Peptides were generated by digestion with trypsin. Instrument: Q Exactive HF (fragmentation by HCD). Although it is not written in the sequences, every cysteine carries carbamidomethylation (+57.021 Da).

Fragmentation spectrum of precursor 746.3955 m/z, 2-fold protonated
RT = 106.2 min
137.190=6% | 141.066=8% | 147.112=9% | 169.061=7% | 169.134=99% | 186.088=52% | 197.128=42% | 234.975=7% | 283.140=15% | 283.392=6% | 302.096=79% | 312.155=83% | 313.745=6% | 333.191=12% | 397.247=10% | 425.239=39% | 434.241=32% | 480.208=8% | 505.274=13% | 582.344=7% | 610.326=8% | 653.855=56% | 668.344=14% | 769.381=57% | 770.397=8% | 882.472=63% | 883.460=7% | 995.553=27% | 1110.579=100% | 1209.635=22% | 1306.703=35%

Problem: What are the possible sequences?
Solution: {"ANPVDILTYATWK": "very high, 99%"}

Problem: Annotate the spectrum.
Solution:
147.112,y1
169.061,b2-NH3
169.134,int. PV-CO
186.088,b2
197.128,int. PV
283.140,b3
312.155,int. PVD
333.191,y2
425.239,int. PVDI
434.241,y3
480.208,b5-NH3
505.274,y4
610.326,b6
653.855,y11²⁺
668.344,y5
769.381,y6
882.472,y7
995.553,y8
1110.579,y9
1209.635,y10
1306.703,y11

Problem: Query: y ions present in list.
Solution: y1, y2, y3, y4, y5, y6, y7, y8, y9, y10 and y11.

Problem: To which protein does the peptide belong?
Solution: L-lactate dehydrogenase (ldh, A0A3S6QTM8, Liquorilactobacillus nagelii), residues 123 to 135; it is shared, with other genes numbering 1.

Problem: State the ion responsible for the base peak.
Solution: The signal at m/z 1110.579 is annotated y9: the last 9 residues (DILTYATWK), charge 1+.